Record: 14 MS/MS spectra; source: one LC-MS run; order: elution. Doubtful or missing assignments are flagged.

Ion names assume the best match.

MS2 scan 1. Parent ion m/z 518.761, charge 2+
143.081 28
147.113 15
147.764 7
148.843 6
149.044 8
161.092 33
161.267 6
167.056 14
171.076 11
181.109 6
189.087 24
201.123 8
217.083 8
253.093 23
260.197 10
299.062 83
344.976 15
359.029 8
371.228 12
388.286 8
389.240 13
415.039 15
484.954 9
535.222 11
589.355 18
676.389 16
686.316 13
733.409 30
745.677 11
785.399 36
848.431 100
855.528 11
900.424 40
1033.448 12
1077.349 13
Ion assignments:
- 147.113: y1 +K
- 260.197: y2 +I
- 389.240: y3 +E
- 589.355: y5 +SI
- 676.389: y6 +S
- 733.409: y7 +G
- 848.431: y8 +D
- 189.087: b2 +ST
- 371.228: y3-H2O
- 171.076: b2-H2O
- 161.092: a2
- 201.123: int(SI)
- 217.083: int(TD)
Ranking: {"STDGSSIEIK": "very high, 99%"}
Cleavages seen: 7 of 9
Precursor neutral mass: 1035.507 Da

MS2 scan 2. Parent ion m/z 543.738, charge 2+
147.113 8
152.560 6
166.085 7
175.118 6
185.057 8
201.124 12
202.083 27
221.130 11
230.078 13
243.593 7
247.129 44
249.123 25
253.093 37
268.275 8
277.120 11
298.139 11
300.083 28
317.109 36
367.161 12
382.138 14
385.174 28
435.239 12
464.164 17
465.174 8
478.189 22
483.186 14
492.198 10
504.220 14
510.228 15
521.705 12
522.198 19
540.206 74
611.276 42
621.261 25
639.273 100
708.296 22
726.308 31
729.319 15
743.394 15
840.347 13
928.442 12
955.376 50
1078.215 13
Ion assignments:
- 247.129: y2 +DL
- 253.093: b2 +HD
- 382.138: b3 +E
- 483.186: b4 +T
- 540.206: b5 +G
- 639.273: b6 +V
- 726.308: b7 +S
- 840.347: b8 +N
- 955.376: b9 +D
- 478.189: b9 2+
- 465.174: b4-H2O
- 522.198: b5-H2O
- 621.261: b6-H2O
- 708.296: b7-H2O
- 611.276: a6
- 202.083: int(SN)
- 230.078: int(ND)
- 317.109: int(SND)
Ranking: {"HDETGVSNDL": "very high, 99%"}
Cleavages seen: 8 of 9
Precursor neutral mass: 1085.461 Da

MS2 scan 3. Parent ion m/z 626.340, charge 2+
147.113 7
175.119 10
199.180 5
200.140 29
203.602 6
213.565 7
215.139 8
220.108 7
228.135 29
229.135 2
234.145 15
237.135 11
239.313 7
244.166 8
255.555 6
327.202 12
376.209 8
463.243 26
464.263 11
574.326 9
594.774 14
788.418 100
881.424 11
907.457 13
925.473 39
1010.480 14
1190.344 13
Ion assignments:
- 147.113: y1 +K
- 234.145: y2 +S
- 788.418: y8
- 925.473: y9 +H
- 463.243: y9 2+
- 228.135: b2 +NI
- 327.202: b3 +V
- 464.263: b4 +H
- 907.457: y9-H2O
- 200.140: a2
- 237.135: int(VH)
- 229.135: b2 iso1
Ranking: {"NIVHPSAELGSK": "high, 85%", "none of these": "very low, 15%"}
Cleavages seen: 5 of 11
Precursor neutral mass: 1250.665 Da

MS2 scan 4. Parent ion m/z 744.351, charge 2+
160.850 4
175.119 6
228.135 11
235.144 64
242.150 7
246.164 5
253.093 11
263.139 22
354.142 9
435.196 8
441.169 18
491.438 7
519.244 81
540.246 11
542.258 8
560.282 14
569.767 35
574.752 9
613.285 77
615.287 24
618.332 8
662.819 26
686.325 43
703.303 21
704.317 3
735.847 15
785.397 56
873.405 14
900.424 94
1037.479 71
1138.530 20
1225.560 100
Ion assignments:
- 175.119: y1 +R
- 615.287: y4 +YW[+3.9949]S
- 686.325: y5 +A
- 785.397: y6 +V
- 900.424: y7 +D
- 1037.479: y8 +H
- 519.244: y8 2+
- 1138.530: y9 +T
- 569.767: y9 2+
- 1225.560: y10 +S
- 613.285: y10 2+
- 662.819: y11 2+ +V
- 263.139: b2 +YV
- 703.303: b6
- 873.405: b8 +VA
- 435.196: y3-NH3
- 235.144: a2
- 253.093: int(HD)
- 354.142: int(YW[+3.9949])
- 441.169: int(STHD)
Ranking: {"YVSTHDVAYW[+3.9949]SR": "high, 85%", "none of these": "very low, 15%"}
Cleavages seen: 9 of 11
Precursor neutral mass: 1486.687 Da

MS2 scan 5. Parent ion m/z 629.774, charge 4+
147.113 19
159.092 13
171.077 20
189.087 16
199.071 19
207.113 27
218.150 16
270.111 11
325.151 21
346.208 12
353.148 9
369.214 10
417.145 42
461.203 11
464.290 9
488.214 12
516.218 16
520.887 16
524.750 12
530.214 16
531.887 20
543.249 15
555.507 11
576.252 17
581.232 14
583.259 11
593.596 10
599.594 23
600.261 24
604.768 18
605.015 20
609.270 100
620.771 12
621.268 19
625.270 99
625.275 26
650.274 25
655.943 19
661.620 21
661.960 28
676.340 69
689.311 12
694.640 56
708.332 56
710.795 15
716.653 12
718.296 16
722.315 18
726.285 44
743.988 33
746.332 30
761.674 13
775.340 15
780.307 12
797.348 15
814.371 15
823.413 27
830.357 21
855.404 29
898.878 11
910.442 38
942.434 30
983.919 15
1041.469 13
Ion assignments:
- 147.113: y1 +K
- 218.150: y2 +A
- 346.208: y3 +Q
- 708.332: y6 +GSW[+31.9898]
- 855.404: y7 +F
- 942.434: y8 +S
- 830.357: y14 2+
- 898.878: y15 2+ +H
- 599.594: y15 3+
- 661.620: y16 3+ +W
- 1041.469: y17 2+ +V
- 694.640: y17 3+
- 199.071: b2-H2O
- 270.111: b3-H2O
- 417.145: b4-H2O
- 516.218: b5-H2O
- 710.795: b12-NH3 2+
- 189.087: a2
- 625.270: parent-H2O 4+
- 461.203: int(WHH)
- 159.092: imm W
- 661.960: y16 3+ iso1
Ranking: {"ESAM[+15.9949]VWHHQEADHSFGSW[+31.9898]QAK": "low, 40%", "ESAM[+15.9949]VW[+31.9898]HHQEADHSFGSWQAK": "very low, 35%", "none of these": "very low, 25%"}
Precursor neutral mass: 2515.067 Da

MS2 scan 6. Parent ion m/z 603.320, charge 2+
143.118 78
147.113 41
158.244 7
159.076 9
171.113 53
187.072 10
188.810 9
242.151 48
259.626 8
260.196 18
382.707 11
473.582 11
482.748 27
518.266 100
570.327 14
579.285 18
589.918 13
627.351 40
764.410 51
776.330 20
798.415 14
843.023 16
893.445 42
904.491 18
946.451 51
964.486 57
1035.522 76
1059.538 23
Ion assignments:
- 147.113: y1 +K
- 260.196: y2 +L
- 570.327: y4 +YF
- 627.351: y5 +G
- 764.410: y6 +H
- 382.707: y6 2+
- 893.445: y7 +E
- 964.486: y8 +A
- 482.748: y8 2+
- 1035.522: y9 +A
- 518.266: y9 2+
- 171.113: b2 +GI
- 242.151: b3 +A
- 579.285: b6 +AEH
- 946.451: b9 +GYF
- 1059.538: b10 +L
- 143.118: a2
Ranking: {"GIAAEHGYFLK": "very high, 99%"}
Cleavages seen: 8 of 10
Precursor neutral mass: 1204.625 Da

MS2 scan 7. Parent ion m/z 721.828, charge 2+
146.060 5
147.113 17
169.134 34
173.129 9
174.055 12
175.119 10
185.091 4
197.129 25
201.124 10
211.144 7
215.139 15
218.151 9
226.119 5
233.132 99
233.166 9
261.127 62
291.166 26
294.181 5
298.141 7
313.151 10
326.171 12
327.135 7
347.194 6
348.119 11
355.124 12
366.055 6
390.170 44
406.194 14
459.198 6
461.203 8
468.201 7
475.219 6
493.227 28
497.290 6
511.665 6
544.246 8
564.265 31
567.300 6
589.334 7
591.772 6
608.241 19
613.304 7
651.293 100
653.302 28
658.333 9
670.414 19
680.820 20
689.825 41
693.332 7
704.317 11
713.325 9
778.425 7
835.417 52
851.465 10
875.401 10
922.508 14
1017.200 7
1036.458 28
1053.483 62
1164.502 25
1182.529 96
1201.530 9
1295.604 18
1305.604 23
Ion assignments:
- 147.113: y1 +K
- 291.166: y3 +GS
- 406.194: y4 +D
- 493.227: y5 +S
- 564.265: y6 +A
- 651.293: y7 +S
- 835.417: y9 +LA
- 1053.483: y10 +W[+31.9898]
- 1182.529: y11 +E
- 591.772: y11 2+
- 1295.604: y12 +L
- 261.127: b2 +M[+15.9949]L
- 390.170: b3 +E
- 608.241: b4 +W[+31.9898]
- 475.219: y5-H2O
- 704.317: y8-H2O
- 1036.458: y10-NH3
- 197.129: b2-CH4SO
- 326.171: b3-CH4SO
- 233.132: a2
- 689.825: parent-CH4SO 2+
- 348.119: int(EW[+31.9898])
- 461.203: int(LEW[+31.9898])
Ranking: {"M[+15.9949]LEW[+31.9898]LASASDGSK": "high, 90%"}
Cleavages seen: 10 of 12
Precursor neutral mass: 1441.641 Da

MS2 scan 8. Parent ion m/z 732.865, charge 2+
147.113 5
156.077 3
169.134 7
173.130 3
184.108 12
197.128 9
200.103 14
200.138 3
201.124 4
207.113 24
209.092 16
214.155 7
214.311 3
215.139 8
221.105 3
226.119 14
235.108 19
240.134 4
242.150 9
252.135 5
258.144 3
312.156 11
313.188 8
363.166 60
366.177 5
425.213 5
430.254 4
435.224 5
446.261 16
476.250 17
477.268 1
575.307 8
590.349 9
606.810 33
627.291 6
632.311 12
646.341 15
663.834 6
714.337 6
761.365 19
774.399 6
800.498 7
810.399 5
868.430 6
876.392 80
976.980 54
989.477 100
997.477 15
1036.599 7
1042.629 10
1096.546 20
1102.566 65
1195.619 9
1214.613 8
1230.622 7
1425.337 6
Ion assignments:
- 147.113: y1 +K
- 446.261: y4 +GLE
- 575.307: y5 +E
- 646.341: y6 +A
- 761.365: y7 +D
- 876.392: y8 +D
- 989.477: y9 +I
- 1102.566: y10 +L
- 1230.622: y11 +Q
- 235.108: b2 +YA
- 363.166: b3 +Q
- 476.250: b4 +L
- 258.144: y2-H2O
- 606.810: y11-H2O 2+
- 207.113: a2
- 200.103: int(AQ)
- 214.155: int(QL-CO)
- 242.150: int(QL)
- 313.188: int(AQL)
Ranking: {"YAQLIDDAEGLEK": "very high, 99%"}
Cleavages seen: 9 of 12
Precursor neutral mass: 1463.715 Da

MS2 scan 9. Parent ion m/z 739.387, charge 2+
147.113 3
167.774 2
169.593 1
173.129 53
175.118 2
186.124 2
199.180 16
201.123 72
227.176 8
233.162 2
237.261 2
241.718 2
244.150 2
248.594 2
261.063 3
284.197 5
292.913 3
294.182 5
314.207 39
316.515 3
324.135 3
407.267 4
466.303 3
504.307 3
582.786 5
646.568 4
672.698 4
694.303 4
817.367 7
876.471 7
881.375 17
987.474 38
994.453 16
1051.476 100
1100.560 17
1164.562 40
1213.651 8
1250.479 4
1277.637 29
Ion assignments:
- 147.113: y1 +K
- 294.182: y2 +F
- 407.267: y3 +I
- 881.375: y7
- 994.453: y8 +I
- 1051.476: y9 +G
- 1164.562: y10 +L
- 582.786: y10 2+
- 1277.637: y11 +L
- 201.123: b2 +TV
- 314.207: b3 +L
- 987.474: y9-CH4SO
- 1100.560: y10-CH4SO
- 1213.651: y11-CH4SO
- 466.303: b5-H2O
- 173.129: a2
- 199.180: int(LL-CO)
- 227.176: int(LL)
- 284.197: int(LLG)
Ranking: {"TVLLGIDD[-18.0106]M[+15.9949]DIFK": "very low, 30%", "TVLLGIDDM[+15.9949]D[-18.0106]IFK": "very low, 30%", "TVLLGID[-18.0106]DM[+15.9949]DIFK": "very low, 30%"}
Precursor neutral mass: 1476.759 Da

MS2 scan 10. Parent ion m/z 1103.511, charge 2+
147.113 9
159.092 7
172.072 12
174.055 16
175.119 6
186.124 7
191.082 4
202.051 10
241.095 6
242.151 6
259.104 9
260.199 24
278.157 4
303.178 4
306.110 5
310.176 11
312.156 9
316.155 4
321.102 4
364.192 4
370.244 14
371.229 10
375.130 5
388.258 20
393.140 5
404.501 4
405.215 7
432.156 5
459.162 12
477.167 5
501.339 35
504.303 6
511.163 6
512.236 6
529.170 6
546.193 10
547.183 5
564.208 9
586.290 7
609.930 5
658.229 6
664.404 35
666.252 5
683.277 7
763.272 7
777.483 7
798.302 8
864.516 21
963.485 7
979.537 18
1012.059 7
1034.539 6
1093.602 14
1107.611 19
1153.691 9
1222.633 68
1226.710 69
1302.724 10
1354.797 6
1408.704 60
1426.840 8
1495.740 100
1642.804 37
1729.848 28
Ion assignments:
- 147.113: y1 +K
- 260.199: y2 +L
- 388.258: y3 +Q
- 501.339: y4 +L
- 664.404: y5 +Y
- 777.483: y6 +L
- 864.516: y7 +S
- 979.537: y8 +D
- 1107.611: y9 +Q
- 1222.633: y10 +D
- 1408.704: y11 +W
- 1495.740: y12 +S
- 1642.804: y13 +F
- 1729.848: y14 +S
- 172.072: b2 +NG
- 259.104: b3 +S
- 477.167: b4 +W[+31.9898]
- 564.208: b5 +S
- 798.302: b7 +FS
- 370.244: y3-H2O
- 371.229: y3-NH3
- 241.095: b3-H2O
- 459.162: b4-H2O
- 546.193: b5-H2O
- 547.183: b5-NH3
- 242.151: int(LQ)
- 306.110: int(SW[+31.9898])
- 375.130: int(SW[+31.9898]S-H2O)
- 393.140: int(SW[+31.9898]S)
- 405.215: int(YLQ)
- 159.092: imm W
Ranking: {"NGSW[+31.9898]SFSWDQDSLYLQLK": "high, 90%"}
Cleavages seen: 16 of 17
Precursor neutral mass: 2205.007 Da

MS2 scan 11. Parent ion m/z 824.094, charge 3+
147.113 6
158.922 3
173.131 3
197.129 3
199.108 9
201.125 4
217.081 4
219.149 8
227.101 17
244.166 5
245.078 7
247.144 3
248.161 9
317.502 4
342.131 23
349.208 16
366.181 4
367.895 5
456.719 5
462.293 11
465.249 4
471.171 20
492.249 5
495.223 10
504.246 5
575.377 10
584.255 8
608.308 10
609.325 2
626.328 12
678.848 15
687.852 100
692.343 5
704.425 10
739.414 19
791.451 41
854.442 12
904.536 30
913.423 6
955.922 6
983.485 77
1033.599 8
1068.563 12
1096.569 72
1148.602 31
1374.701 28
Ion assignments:
- 147.113: y1 +K
- 248.161: y2 +T
- 349.208: y3 +T
- 462.293: y4 +L
- 575.377: y5 +I
- 704.425: y6 +E
- 791.451: y7 +S
- 904.536: y8 +L
- 1148.602: y10 +DE
- 1374.701: y12 +PE
- 687.852: y12 2+
- 247.144: b2 +FV
- 739.414: b6
- 854.442: b7 +D
- 983.485: b8 +E
- 492.249: b8 2+
- 1096.569: b9 +I
- 678.848: y12-H2O 2+
- 219.149: a2
- 199.108: int(PE-CO)
- 201.125: int(LS)
- 217.081: int(SE)
- 227.101: int(PE)
- 245.078: int(DE)
- 342.131: int(PED)
- 465.249: int(IHVD)
- 471.171: int(PEDE)
- 584.255: int(PEDEL)
Ranking: {"FVE[+14.0157]IHVDEIPEDELSEILTTK": "very low, 35%", "FVEIHVD[+14.0157]EIPEDELSEILTTK": "very low, 25%", "none of these": "low, 40%"}
Precursor neutral mass: 2469.260 Da

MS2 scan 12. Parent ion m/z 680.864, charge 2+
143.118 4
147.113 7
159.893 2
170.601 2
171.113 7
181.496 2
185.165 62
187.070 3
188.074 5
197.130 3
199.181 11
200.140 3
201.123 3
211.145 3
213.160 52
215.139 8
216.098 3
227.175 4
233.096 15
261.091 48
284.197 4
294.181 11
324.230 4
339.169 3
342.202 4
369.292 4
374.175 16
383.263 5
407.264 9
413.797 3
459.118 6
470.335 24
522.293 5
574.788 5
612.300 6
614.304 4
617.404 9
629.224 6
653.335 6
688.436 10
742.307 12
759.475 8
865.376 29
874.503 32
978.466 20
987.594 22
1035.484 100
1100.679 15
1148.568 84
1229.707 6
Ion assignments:
- 147.113: y1 +K
- 294.181: y2 +F
- 407.264: y3 +I
- 522.293: y4 +D
- 653.335: y5 +M
- 865.376: y7 +DD[-18.0106]
- 978.466: y8 +I
- 1035.484: y9 +G
- 1148.568: y10 +L
- 574.788: y10 2+
- 213.160: b2 +LV
- 383.263: b4 +LG
- 185.165: a2
- 143.118: int(LG-CO)
- 171.113: int(LG)
- 284.197: int(LGI)
- 459.118: int(DD[-18.0106]MD)
Ranking: {"LVLGIDD[-18.0106]MDIFK": "low, 45%", "LVLGID[-18.0106]DMDIFK": "low, 45%"}
Precursor neutral mass: 1359.713 Da

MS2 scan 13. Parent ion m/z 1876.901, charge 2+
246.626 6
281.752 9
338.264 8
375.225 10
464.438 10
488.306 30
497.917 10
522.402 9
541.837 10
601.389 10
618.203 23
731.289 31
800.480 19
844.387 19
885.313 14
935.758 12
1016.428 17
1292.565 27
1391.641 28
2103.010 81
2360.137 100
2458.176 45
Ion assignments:
- 375.225: y3 +LDK
- 488.306: y4 +L
- 601.389: y5 +I
- 800.480: y7 +AQ
- 2103.010: y19
- 2360.137: y22 +GSL
- 1016.428: b9
- 1292.565: b11 +LY
- 1391.641: b12 +V
- 885.313: b8-H2O
- 618.203: int(PEDM[+15.9949]E)
- 731.289: int(PEDM[+15.9949]EI)
Ranking: {"DGLPEDM[+15.9949]EILYVGSLSVDVDSNEQDDVAQILLDK with an M+2 precursor": "low, 60%", "none of these": "low, 40%"}
Precursor neutral mass: 3751.787 Da (M+2 peak)

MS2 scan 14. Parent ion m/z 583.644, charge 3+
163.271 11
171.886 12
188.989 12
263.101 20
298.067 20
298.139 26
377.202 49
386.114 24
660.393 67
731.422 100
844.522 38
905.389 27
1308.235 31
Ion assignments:
- 377.202: y3 +TEK
- 660.393: y6 +GII
- 731.422: y7 +A
- 844.522: y8 +I
- 263.101: b2 +FD
- 298.139: int(PAE)
Ranking: {"FDMTPAELIAGIITEK": "high, 90%"}
Cleavages seen: 5 of 15
Precursor neutral mass: 1747.910 Da

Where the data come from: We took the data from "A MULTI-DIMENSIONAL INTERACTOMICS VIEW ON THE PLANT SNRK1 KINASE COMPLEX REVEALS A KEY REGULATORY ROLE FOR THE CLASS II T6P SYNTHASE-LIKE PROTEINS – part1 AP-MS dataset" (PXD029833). The sample comes from Arabidopsis thaliana. The sample was digested using trypsin.